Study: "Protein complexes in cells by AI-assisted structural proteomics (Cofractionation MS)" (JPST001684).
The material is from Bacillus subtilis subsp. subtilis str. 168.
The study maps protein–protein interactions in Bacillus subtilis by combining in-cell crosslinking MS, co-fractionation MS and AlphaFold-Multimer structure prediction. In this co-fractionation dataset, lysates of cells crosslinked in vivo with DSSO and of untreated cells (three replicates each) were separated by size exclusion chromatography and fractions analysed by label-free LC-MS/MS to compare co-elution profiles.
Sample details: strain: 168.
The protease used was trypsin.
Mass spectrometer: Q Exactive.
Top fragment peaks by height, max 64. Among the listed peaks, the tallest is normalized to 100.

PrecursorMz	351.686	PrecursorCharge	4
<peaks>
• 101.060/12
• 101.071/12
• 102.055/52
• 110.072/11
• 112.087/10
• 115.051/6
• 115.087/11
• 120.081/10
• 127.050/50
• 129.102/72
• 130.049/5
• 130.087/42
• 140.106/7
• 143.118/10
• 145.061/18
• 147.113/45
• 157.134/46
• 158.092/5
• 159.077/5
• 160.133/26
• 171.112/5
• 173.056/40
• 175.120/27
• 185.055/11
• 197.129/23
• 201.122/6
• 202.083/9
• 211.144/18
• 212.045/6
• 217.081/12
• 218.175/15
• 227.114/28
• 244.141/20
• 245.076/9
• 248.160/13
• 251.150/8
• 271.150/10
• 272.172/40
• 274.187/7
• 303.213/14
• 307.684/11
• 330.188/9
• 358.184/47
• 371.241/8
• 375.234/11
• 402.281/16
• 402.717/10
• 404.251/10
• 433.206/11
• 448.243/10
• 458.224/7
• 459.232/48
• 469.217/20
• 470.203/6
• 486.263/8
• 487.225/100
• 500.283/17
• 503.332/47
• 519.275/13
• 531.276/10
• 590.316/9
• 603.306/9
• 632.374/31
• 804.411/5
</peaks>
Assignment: SRNEIGDETVRK, probability 99%
Theoretical neutral mass: 1402.7165 Da | Matched intensity: 51% | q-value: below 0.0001 | Species: Bacillus subtilis | Observed mass: 1402.715 Da | Residues whose order the peaks leave open: S1-R2, G6-D7
Fragment matches:
  147.11 y1
  303.21 y2
  402.28 y3
  503.33 y4
  632.37 y5
  804.41 y7
  402.72 y7(2+)
  244.14 b2
  358.18 b3
  487.23 b4
  129.10 y1-H2O
  130.09 y1-NH3
  307.68 y5-H2O(2+)
  227.11 b2-NH3
  469.22 b4-H2O
  470.20 b4-NH3
  330.19 a3
  459.23 a4
  102.06 Imm-E
  112.09 Imm-R-NH3